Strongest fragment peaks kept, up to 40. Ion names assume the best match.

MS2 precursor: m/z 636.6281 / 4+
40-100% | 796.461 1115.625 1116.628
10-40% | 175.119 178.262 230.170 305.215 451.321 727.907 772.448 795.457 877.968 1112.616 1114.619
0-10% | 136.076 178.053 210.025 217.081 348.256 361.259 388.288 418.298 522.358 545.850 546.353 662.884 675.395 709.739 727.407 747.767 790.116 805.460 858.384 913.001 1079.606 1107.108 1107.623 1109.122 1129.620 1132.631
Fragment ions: y1 = 175.119; intact tag = 305.215; b1 = 418.298; y6²⁺ = 545.850; y6²⁺+i = 546.353; b6²⁺ = 662.884; b7²⁺ = 727.407; b7²⁺+i = 727.907
Possible peptides: {"(+304.21)-LSEK(+304.21)EEEIQELK(+304.21)R": "90%"}
Chemical formula: C93[13C]21H194N22[15N]6O35
Monoisotopic mass: 2542.4788 Da
Precursor mass error: +1.8 ppm
Backbone bonds with an ion: 4 of 12
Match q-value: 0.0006
Measured neutral mass: 2542.483 Da
Residues the ladder does not order: S2-E6, I8-K12

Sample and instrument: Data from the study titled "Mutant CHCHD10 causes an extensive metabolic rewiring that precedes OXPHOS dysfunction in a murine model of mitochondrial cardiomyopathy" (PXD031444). Organism: Mus musculus. Conditions of this sample: material: heart. Protease: trypsin. Peptides were fragmented with HCD and the spectra were recorded on Orbitrap Fusion Lumos.